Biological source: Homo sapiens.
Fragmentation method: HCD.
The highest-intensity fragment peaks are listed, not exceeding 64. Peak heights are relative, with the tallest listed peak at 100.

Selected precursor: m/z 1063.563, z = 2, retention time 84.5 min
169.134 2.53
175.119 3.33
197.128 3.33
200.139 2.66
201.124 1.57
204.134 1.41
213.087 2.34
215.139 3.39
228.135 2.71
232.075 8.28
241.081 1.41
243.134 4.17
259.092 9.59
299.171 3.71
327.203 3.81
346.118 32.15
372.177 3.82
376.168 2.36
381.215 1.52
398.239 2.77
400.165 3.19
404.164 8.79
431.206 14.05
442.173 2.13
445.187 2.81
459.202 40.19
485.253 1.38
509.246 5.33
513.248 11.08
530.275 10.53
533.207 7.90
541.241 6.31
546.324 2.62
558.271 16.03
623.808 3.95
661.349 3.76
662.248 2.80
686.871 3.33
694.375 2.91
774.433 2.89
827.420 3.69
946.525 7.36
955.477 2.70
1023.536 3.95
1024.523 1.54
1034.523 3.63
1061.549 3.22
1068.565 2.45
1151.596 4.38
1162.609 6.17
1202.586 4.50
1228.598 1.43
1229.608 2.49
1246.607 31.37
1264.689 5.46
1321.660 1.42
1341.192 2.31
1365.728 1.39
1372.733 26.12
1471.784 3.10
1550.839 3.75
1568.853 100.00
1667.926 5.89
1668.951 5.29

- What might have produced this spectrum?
  * C(cam)ANLVPVPITN(deam)ATLDQITGK 0.99

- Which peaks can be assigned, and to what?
  y2 +GK at 204.13; y5 +QIT at 546.32; y6 +D at 661.35; y7 +L at 774.43; y9 +AT at 946.53; y10 +N(deam) at 1061.55; y13 +PIT at 1372.73; y13++ at 686.87; y15 +PV at 1568.85; y16 +V at 1667.93; b2 +C(cam)A at 232.08; b3 +N at 346.12; b4 +L at 459.20; b5 +V at 558.27; y15-H2O at 1550.84; b4-NH3 at 442.17; b5-NH3 at 541.24; a4 at 431.21; a5 at 530.28; internal VP-CO at 169.13; internal VP at 197.13; internal NL-CO at 200.14; internal IT at 215.14; internal NL at 228.14; internal ANL at 299.17; internal NLV at 327.20; internal ANLV at 398.24

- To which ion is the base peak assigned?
  The peak at m/z 1568.853 is y15: the last 15 residues (PVPITNATLDQITGK), charge 1+.